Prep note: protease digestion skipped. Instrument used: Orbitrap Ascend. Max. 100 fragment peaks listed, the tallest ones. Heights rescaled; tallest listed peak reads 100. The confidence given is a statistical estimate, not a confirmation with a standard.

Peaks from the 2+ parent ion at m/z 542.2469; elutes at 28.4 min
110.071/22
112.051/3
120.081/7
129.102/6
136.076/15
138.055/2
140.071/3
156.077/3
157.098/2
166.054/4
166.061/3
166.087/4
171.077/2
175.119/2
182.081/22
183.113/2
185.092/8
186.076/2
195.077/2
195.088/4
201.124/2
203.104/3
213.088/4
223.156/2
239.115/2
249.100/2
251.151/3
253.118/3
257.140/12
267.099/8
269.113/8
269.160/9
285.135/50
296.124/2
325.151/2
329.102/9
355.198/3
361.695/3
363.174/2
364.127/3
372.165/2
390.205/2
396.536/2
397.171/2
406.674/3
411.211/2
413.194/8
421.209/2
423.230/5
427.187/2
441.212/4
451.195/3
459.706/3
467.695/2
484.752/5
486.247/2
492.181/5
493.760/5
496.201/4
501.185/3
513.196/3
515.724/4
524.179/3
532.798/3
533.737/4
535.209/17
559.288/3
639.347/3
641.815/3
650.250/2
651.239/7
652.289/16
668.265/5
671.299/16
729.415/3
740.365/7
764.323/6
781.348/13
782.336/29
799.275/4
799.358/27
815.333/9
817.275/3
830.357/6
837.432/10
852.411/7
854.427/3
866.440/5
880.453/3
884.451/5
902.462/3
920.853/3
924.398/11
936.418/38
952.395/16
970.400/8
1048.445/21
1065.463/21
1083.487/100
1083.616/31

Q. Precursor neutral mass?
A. Evaluating 2 × (m/z − 1.00728) gives 1082.479 Da.

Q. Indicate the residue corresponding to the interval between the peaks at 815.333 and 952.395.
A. Measured gap 137.062 versus residue mass 137.059: a match to histidine (H).

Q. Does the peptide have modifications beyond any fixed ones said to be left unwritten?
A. No, there is none to report.

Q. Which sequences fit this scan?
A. FHQTEGDHL 99%

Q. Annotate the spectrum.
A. imm H at 110.071 | imm F at 120.081 | y_2-H2O at 251.151 | a_2 at 257.140 | y_2 at 269.160 | b_2 at 285.135 | b_3 at 413.194 | y_4 at 441.212 | y_8-H2O 2+ at 459.706 | b_8-H2O 2+ at 467.695 | precursor-NH3 2+ at 533.737 | y_6 at 671.299 | y_7-H2O at 781.348 | y_7-NH3 at 782.336 | y_7 at 799.358 | b_7 at 815.333 | a_8 at 924.398 | y_8 at 936.418 | b_8 at 952.395 | precursor at 1083.487